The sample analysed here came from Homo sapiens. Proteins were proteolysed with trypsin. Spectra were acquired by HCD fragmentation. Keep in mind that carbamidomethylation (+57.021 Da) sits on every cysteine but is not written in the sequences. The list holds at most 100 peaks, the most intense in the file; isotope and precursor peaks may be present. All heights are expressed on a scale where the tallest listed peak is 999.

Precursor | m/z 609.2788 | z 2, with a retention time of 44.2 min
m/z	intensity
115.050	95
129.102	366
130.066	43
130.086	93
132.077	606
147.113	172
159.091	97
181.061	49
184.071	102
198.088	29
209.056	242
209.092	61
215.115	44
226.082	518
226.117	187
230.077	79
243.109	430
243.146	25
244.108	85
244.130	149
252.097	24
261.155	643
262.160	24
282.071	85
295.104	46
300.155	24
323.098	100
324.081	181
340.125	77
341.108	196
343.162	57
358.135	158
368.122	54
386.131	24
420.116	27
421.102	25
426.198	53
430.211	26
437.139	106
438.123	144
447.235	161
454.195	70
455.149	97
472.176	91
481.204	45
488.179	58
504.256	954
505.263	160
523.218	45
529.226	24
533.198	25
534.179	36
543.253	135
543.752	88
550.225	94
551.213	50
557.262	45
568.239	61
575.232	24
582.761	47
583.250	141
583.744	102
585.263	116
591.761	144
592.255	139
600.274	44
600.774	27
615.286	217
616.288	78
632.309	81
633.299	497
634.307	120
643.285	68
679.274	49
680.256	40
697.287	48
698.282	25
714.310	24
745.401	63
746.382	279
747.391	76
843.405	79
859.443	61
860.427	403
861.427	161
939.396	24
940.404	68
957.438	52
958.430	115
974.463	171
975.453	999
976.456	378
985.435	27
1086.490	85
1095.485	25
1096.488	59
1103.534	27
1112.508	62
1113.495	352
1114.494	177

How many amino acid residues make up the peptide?
10 residues.

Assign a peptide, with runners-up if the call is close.
#1 NQDNLQ[+0.9840]GWNK (99%)

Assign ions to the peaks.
[(147.113, "y(1)"), (261.155, "y(2)"), (447.235, "y(3)"), (504.256, "y(4)"), (633.299, "y(5)"), (746.382, "y(6)"), (860.427, "y(7)"), (975.453, "y(8)"), (243.109, "b(2)"), (358.135, "b(3)"), (472.176, "b(4)"), (585.263, "b(5)"), (714.310, "b(6)"), (129.102, "y(1)-18"), (130.086, "y(1)-17"), (243.146, "y(2)-18"), (244.130, "y(2)-17"), (430.211, "y(3)-17"), (843.405, "y(7)-17"), (957.438, "y(8)-18"), (958.430, "y(8)-17"), (1086.490, "y(9)-17"), (543.253, "y(9)-18^2+"), (226.082, "b(2)-17"), (340.125, "b(3)-18"), (341.108, "b(3)-17"), (455.149, "b(4)-17"), (568.239, "b(5)-17"), (939.396, "b(8)-18"), (215.115, "a(2)"), (600.274, "parent-18^2+"), (230.077, "internal-DN"), (244.108, "internal-GW"), (300.155, "internal-LQ[+0.9840]G"), (343.162, "internal-DNL"), (159.091, "W immonium"), (262.160, "y(2) 13C"), (505.263, "y(4) 13C"), (543.752, "y(9)-18^2+ 13C"), (600.774, "parent-18^2+ 13C"), (634.307, "y(5) 13C"), (747.391, "y(6) 13C"), (861.427, "y(7) 13C"), (976.456, "y(8) 13C")]

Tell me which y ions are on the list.
y1, y2, y3, y4, y5, y6, y7 and y8.

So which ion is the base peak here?
The peak at m/z 975.453 is the ion y(8), which here means the last 8 residues (DNLQGWNK), charge 1+.